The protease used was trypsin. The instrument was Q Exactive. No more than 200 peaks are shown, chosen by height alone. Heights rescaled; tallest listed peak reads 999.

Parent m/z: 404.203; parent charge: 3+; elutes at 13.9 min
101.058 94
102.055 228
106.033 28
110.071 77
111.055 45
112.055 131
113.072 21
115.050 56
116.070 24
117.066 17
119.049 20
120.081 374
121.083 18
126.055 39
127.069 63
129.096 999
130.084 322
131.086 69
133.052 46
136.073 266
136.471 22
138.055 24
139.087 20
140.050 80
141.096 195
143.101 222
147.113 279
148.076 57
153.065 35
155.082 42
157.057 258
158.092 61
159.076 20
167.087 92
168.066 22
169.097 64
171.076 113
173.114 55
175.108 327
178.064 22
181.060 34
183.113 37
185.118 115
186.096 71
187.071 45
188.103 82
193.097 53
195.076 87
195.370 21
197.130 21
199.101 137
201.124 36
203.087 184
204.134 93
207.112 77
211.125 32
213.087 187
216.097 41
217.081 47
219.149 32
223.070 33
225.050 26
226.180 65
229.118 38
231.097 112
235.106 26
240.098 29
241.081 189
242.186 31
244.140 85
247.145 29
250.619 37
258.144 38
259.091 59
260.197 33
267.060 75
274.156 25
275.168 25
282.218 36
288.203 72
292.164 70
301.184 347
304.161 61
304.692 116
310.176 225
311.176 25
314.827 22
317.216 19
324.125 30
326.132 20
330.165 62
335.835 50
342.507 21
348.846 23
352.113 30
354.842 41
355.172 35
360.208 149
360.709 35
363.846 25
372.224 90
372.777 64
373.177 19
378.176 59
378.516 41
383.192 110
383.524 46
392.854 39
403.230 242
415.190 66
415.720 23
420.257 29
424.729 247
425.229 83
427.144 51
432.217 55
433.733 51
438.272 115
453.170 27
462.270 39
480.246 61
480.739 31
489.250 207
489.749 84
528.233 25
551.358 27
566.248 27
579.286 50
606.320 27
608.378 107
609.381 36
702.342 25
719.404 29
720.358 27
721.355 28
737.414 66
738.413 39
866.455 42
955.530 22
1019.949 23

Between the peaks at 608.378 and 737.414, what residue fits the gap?
A gap of 129.036 fits glutamate (E), residue mass 129.043.

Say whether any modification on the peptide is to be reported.
No, none.

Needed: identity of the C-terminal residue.
Lysine, symbol K.

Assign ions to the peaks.
102.06 = E immonium | 136.07 = Y immonium | 147.11 = y1 | 188.10 = a2 | 211.13 = y3-NH3^2 | 216.10 = b2 | 292.16 = y2-H2O | 304.69 = y5^2 | 310.18 = y2 | 311.18 = y2+i | 360.21 = y6-H2O^2 | 360.71 = y6-H2O^2+i | 420.26 = y3-H2O | 424.73 = y7-H2O^2 | 425.23 = y7-H2O^2+i | 433.73 = y7^2 | 438.27 = y3 | 462.27 = GLKY internal | 489.25 = y8-H2O^2 | 489.75 = y8-H2O^2+i | 551.36 = y4 | 608.38 = y5 | 609.38 = y5+i | 719.40 = y6-H2O | 737.41 = y6 | 738.41 = y6+i | 866.46 = y7

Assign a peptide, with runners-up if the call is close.
NTEEEGLKYK
Posterior probability: 99%
Not ruled out: none close

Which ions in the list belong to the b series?
b2.